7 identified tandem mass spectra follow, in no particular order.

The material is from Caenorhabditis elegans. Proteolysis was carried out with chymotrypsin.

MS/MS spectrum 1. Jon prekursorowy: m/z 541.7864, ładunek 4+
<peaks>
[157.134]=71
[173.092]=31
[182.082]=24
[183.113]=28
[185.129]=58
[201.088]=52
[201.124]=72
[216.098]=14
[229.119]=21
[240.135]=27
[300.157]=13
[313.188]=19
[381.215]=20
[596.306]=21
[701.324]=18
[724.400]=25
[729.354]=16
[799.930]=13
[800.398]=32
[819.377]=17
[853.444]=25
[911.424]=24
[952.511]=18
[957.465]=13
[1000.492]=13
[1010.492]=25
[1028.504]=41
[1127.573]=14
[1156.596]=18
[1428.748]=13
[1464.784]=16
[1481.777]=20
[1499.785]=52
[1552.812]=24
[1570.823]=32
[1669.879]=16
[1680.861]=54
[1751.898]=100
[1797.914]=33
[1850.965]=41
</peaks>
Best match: LAEVASEDRAAVVEKSQKAY, confident
Ions assigned: y16 at 1751.898, a2 at 157.134, b2 at 185.129, y15 at 1680.861, y17 at 1850.965, y6 at 724.400, y7 at 853.444, y1 at 182.082, y5 at 596.306, y3 at 381.215, y8 at 952.511, y13 at 1464.784, int(AEV) at 300.157

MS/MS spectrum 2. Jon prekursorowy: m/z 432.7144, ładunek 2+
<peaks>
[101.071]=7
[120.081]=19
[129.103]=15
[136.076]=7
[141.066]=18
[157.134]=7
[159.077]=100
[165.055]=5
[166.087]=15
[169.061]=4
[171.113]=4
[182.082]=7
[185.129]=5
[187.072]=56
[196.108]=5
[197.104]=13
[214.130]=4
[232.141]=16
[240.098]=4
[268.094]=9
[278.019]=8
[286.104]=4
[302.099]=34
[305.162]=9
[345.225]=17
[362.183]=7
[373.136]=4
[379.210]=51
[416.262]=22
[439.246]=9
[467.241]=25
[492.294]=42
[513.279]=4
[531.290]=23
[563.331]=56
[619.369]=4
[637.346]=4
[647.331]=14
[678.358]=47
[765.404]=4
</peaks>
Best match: DADAIGRF, confident
Ions assigned: a2 at 159.077, y5 at 563.331, b2 at 187.072, y3 at 379.210, y6 at 678.358, y4 at 492.294, b3 at 302.099, immonium F at 120.081, y1 at 166.087, y2-17 at 305.162, y3-17 at 362.183, int(AI-28) at 157.134, int(AI) at 185.129, b4 at 373.136, int(IG) at 171.113, int(GR) at 214.130, b2-18 at 169.061

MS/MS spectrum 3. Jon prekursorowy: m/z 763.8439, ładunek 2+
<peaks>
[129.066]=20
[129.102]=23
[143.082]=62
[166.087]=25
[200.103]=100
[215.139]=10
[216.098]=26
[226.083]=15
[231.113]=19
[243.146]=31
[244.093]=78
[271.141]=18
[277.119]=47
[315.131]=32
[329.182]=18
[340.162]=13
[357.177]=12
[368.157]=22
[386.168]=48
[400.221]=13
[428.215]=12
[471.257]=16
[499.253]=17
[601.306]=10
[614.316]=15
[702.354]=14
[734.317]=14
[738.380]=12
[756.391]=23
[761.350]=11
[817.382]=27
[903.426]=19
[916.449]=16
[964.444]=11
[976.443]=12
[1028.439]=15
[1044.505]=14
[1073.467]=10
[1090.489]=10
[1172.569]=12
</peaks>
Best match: AAGADIKEM(ox)TNNEF, confident
Ions assigned: b3 at 200.103, int(NE) at 244.093, b2 at 143.082, b5 at 386.168, y2-18 at 277.119, int(AGAD) at 315.131, a4 at 243.146, int(TN) at 216.098, y1 at 166.087, b8 at 756.391, b5-18 at 368.157, int(AG) at 129.066, b9 at 903.426, b4 at 271.141, b6 at 499.253, a6 at 471.257, int(NE-18) at 226.083, y8 at 1028.439, int(GADI) at 357.177, b8-18 at 738.380, y8-64 at 964.444

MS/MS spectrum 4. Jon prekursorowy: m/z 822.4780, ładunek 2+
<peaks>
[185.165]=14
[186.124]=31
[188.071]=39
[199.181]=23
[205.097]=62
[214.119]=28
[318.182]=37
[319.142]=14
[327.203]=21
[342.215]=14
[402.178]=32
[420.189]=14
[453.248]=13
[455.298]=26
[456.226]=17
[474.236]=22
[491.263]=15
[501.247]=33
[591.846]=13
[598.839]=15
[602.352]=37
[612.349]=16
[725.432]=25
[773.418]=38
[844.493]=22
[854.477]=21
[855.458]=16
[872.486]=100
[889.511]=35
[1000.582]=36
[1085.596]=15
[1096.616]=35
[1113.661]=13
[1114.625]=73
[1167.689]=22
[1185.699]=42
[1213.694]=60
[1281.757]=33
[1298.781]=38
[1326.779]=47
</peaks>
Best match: KTGTTIGNVKNVIIW, confident
Ions assigned: b9 at 872.486, b11 at 1114.625, y1 at 205.097, b12 at 1213.694, b13 at 1326.779, a12 at 1185.699, b8 at 773.418, a13 at 1298.781, b6 at 602.352, y2 at 318.182, b10 at 1000.582, b11-18 at 1096.616, int(NV-28) at 186.124, int(NV) at 214.119, int(KNVI) at 455.298, a9 at 844.493, int(NVI) at 327.203, b9-18 at 854.477, b9-17 at 855.458, b12-17^2+ at 598.839, int(NVK) at 342.215

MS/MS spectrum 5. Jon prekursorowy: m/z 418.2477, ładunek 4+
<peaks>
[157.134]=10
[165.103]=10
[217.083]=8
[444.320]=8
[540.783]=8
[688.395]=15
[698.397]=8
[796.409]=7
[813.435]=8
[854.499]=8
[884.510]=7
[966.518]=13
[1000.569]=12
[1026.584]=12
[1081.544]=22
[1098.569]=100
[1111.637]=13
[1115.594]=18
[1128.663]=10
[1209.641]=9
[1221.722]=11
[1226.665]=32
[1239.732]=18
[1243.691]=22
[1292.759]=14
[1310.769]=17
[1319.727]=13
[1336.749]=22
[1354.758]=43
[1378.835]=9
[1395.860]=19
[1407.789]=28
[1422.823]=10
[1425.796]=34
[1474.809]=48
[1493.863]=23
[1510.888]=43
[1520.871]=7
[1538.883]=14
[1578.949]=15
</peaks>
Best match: DERKQRVADKKALL, fairly confident
Ions assigned: b9 at 1098.569, b11 at 1354.758, a13 at 1510.888, b12 at 1425.796, b10 at 1226.665, b12-18 at 1407.789, b9-17 at 1081.544, b11-18 at 1336.749, b13 at 1538.883, b8-17 at 966.518, b10-17 at 1209.641, b6 at 813.435, a2 at 217.083, y4 at 444.320, b9-18^2+ at 540.783, b6-17 at 796.409, b13-18 at 1520.871

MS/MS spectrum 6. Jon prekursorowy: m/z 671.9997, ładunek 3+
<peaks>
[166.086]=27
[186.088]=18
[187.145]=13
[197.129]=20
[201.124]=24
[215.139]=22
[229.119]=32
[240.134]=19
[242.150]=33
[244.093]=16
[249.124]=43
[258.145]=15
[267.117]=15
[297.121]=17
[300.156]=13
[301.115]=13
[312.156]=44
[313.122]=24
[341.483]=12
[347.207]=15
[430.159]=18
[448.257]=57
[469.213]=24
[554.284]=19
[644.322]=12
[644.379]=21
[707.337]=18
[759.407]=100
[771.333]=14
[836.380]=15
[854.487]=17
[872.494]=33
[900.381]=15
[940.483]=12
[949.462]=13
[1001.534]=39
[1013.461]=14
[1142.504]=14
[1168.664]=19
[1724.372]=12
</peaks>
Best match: KATFPVDLEIEKNSEM(ox)F, confident
Ions assigned: b7 at 759.407, b4 at 448.257, int(PVD) at 312.156, y2-64 at 249.124, b9 at 1001.534, b8 at 872.494, int(DL) at 229.119, y1 at 166.086, int(DL-28) at 201.124, y2 at 313.122, b6 at 644.379, int(PV) at 197.129, int(PVDLE) at 554.284, int(EK-18) at 240.134, y6-64 at 707.337, b8-18 at 854.487, y7-64 at 836.380, y7 at 900.381, int(EK) at 258.145, y8 at 1013.461, y6 at 771.333, y9 at 1142.504, y8-64 at 949.462

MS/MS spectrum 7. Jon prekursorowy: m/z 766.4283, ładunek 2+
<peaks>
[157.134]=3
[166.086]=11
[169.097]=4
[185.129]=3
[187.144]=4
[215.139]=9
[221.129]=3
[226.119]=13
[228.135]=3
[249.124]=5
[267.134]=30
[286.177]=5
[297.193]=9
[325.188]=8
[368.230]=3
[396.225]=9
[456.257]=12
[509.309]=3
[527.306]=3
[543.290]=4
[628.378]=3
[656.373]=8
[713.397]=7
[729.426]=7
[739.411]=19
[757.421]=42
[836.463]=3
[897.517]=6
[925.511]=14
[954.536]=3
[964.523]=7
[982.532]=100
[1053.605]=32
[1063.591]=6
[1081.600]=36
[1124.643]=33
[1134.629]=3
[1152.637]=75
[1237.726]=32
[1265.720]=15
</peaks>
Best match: ARIDSLTPAGVAITF, confident
Ions assigned: b10 at 982.532, b12 at 1152.637, b7 at 757.421, b11 at 1081.600, a12 at 1124.643, a13 at 1237.726, a11 at 1053.605, y2 at 267.134, b7-18 at 739.411, b13 at 1265.720, b9 at 925.511, int(PAG) at 226.119, b4 at 456.257, y1 at 166.086, int(PAGVA) at 396.225, int(LT) at 215.139, b6 at 656.373, int(PAGV) at 325.188, a7 at 729.426, b10-18 at 964.523, a9 at 897.517, b11-18 at 1063.591, int(AIT) at 286.177, y2-18 at 249.124, int(PA) at 169.097, int(LT-28) at 187.144, b5 at 543.290, a10 at 954.536, b12-18 at 1134.629, int(AI-28) at 157.134, b8-18 at 836.463, int(AGV) at 228.135, a6 at 628.378, int(AI) at 185.129, int(PAGVAI) at 509.309